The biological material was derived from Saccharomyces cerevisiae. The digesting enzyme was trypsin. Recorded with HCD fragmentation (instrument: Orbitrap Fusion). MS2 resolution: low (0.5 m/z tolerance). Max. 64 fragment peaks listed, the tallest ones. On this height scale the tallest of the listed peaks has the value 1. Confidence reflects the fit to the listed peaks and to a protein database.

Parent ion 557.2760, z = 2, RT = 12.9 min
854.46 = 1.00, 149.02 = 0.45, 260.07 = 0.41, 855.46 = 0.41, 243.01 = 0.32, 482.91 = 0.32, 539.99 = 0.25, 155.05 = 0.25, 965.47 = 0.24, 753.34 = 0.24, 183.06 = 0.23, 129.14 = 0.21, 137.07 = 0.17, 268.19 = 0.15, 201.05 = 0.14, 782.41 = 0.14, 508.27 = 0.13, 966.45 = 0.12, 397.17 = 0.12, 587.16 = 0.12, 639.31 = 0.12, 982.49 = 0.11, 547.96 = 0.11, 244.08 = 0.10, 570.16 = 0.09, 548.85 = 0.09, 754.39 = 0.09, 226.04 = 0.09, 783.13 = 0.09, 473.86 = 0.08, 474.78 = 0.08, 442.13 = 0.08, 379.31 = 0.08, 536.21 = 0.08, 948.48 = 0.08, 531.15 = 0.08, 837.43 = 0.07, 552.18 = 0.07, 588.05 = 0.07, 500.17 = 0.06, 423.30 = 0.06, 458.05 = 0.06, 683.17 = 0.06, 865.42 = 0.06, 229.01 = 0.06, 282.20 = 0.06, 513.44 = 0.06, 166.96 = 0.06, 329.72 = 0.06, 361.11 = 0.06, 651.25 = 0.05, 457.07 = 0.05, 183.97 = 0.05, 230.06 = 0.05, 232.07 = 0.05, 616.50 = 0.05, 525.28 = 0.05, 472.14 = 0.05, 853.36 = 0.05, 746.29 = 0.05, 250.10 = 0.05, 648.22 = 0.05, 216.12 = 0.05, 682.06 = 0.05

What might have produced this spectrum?
1. MQTNNQELK(+8.01) 99%

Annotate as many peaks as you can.
y1-H2O+: 137.07
y1+: 155.05
a2+: 232.07
b2-NH3+: 243.01
y2-H2O+: 250.10
b2+: 260.07
y2+: 268.19
b3+: 361.11
y3+: 397.17
b4-H2O+: 457.07
b4-NH3+: 458.05
y8-H2O++: 482.91
y4-NH3+: 508.27
y4+: 525.28
y5+: 639.31
y6+: 753.34
y6+ iso1: 754.39
y7-NH3+: 837.43
y7+: 854.46
y7+ iso1: 855.46
y8-NH3+: 965.47
y8-NH3+ iso1: 966.45
y8+: 982.49

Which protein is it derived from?
Transposon Ty2-LR2 Gag polyprotein (TY2A-LR2, P0C2J6), residues 255 to 263; number of other genes with the same peptide: 21.

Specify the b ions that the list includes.
b2 and b3.

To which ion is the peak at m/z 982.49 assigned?
Peak at m/z 982.49, assigned y8+: the last 8 residues (QTNNQELK), charge 1+.

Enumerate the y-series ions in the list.
y1, y2, y3, y4, y5, y6, y7 and y8.